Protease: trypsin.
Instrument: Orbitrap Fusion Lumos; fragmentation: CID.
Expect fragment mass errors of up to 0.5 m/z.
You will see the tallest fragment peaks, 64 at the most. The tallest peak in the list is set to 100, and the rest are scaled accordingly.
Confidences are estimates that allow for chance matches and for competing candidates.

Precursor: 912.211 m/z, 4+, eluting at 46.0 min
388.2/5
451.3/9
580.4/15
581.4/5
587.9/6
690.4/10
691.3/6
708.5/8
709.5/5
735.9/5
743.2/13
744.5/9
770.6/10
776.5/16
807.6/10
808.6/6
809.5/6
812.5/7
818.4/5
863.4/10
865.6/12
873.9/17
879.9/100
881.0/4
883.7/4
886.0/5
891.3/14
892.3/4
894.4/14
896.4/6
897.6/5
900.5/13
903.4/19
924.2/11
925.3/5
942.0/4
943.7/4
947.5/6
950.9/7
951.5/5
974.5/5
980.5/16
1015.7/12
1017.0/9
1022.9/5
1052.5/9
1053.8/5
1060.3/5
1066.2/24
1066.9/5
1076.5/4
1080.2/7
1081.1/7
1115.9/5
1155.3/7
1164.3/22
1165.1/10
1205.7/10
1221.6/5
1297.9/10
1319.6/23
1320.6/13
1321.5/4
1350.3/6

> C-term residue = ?
Lysine, K.

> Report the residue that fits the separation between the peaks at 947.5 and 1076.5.
Here the gap is 129.0, a match for glutamate (E) with its residue mass of 129.0.

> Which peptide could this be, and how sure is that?
(+42.01)-SQK(+304.21)QEEENPAEETGEEK(+304.21)QDTQEK(+304.21)
Conf.: near certain, 99%

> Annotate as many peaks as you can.
451.3 y1, 580.4 y2, 708.5 y3, 1052.5 y6, 743.2 y7++, 807.6 y8++, 1015.7 y12++, 1080.2 y13++, 1164.3 y15++, 776.5 y15+++, 1350.3 y18++, 690.4 b3, 818.4 b4, 947.5 b5, 1076.5 b6, 1205.7 b7, 1319.6 b8, 744.5 b10++, 924.2 b13++, 1017.0 b15++, 1297.9 b17++, 865.6 b17+++, 1066.2 b22+++, 900.5 y10++ or y18+++, 581.4 y2 M+1, 1320.6 b8 M+1